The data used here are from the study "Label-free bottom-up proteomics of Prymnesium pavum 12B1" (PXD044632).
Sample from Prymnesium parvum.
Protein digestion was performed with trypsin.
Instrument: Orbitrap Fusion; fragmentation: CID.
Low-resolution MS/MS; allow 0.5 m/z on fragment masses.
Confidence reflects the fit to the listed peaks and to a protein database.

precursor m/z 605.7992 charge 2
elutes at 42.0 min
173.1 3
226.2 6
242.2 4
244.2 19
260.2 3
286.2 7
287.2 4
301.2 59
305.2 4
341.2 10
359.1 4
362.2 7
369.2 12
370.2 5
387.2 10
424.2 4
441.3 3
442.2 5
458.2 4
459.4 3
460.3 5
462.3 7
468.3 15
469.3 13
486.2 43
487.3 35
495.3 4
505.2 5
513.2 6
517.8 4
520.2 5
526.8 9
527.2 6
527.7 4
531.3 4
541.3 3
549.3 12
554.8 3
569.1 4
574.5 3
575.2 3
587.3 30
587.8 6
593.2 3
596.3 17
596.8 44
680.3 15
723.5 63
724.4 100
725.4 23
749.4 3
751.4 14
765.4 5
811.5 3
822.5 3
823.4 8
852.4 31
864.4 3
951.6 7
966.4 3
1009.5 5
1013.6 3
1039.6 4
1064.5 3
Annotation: b3-H2O (242.2), b3 (260.2), b4-H2O (341.2), b4 (359.1), b5-H2O (442.2), b5 (460.3), y4 (462.3), y10++ (526.8), y5 (549.3), precursor-H2O++ (596.8), y6 (680.3), b8 (749.4), y7 (751.4), y8 (852.4), b9 (864.4), y9 (951.6), b11 (1064.5)
Likeliest peptide: SATVTAMSDTVK, probability 0.99
Elemental formula: C49H87N13O20S
Calculated monoisotopic mass: 1209.5911 Da
Cleavages seen: 9 of 11
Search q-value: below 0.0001
Organism: Prymnesium parvum
Measured neutral mass: 1209.584 Da